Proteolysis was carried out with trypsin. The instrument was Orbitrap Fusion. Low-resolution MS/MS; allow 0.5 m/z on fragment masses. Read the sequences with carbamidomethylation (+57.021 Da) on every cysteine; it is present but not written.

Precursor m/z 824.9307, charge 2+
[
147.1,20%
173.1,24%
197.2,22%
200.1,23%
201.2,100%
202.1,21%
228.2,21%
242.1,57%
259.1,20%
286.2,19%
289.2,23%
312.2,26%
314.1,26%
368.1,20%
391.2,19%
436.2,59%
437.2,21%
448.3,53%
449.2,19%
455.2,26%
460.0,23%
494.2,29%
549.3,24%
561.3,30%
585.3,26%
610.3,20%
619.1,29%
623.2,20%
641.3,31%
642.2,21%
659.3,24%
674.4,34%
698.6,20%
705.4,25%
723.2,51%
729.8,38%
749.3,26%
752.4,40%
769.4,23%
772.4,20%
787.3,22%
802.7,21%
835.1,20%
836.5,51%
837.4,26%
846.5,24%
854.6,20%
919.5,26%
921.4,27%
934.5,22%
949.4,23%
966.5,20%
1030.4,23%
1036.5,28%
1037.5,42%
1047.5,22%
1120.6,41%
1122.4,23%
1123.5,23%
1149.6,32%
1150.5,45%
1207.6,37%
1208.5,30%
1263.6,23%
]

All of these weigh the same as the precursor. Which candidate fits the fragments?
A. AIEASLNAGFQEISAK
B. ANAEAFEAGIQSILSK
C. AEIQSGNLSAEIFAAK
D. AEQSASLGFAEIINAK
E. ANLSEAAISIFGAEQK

Answer: C

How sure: almost certain
Peak identities:
147.1: y1
173.1: a2
200.1: y2-H2O
201.2: b2
286.2: a3
289.2: y3
314.1: b3
436.2: y4
437.2: y4 isotope
549.3: y5
749.3: y7
836.5: y8
837.4: y8 isotope
949.4: y9
1120.6: y11
1207.6: y12
1208.5: y12 isotope